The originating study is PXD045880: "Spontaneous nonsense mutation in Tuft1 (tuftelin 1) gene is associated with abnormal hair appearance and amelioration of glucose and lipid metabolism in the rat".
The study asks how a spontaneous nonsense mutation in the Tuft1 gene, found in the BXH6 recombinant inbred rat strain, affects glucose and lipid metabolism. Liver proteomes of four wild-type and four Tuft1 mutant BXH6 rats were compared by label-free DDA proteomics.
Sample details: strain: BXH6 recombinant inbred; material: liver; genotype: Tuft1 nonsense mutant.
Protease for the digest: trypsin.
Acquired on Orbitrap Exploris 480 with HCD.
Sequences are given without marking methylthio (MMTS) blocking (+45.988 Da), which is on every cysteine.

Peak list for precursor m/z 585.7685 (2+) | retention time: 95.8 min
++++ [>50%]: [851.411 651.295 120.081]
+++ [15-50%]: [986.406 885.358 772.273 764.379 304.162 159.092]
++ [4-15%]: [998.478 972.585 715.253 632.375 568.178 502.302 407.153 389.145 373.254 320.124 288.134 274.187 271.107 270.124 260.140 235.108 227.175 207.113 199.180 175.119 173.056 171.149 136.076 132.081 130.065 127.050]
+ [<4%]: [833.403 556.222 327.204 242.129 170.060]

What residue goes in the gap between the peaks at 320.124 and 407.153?
A gap of 87.029 fits serine (S), residue mass 87.032.

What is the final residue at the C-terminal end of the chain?
Arginine, written R.

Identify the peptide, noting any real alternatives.
GDFSLCEVVR [99%]

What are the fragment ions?
120.081  imm. F
173.056  b2
175.119  y1
207.113  internal FS-CO
235.108  internal FS
274.187  y2
320.124  b3
373.254  y3
389.145  b4-H2O
407.153  b4
502.302  y4
651.295  y5
764.379  y6
833.403  y7-H2O
851.411  y7
998.478  y8
Likely co-fragmented peptide: WTLGFCDER (2+, m/z 586.75): b2 288.134, y2 304.162, y5 715.253, y6 772.273, y7 885.358, y8 986.406